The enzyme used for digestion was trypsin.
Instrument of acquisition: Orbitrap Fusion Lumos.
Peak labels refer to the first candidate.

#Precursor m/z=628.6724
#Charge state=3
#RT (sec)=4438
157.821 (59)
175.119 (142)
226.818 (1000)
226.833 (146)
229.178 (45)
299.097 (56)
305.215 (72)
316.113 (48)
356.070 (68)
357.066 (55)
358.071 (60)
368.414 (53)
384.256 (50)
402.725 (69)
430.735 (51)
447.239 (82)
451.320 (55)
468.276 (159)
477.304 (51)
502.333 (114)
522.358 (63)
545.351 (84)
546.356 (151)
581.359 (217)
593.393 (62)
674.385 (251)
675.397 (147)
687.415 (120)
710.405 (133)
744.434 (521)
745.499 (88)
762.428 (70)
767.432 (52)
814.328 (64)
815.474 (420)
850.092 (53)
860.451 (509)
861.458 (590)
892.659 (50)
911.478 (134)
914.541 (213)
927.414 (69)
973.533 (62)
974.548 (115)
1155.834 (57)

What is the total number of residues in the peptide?
It contains 15 residues.

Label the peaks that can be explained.
y1 = 175.119, y4 = 502.333, y6 = 674.385, y8 = 860.451, y8++ = 430.735, y9 = 973.533, b1 = 468.276, b2 = 581.359, b3 = 710.405, b4 = 767.432, b6 = 911.478, y3-NH3 = 384.256, tag ion = 305.215

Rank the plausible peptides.
[TMTpro]-YLEGSGLDAGDTLIR (99%)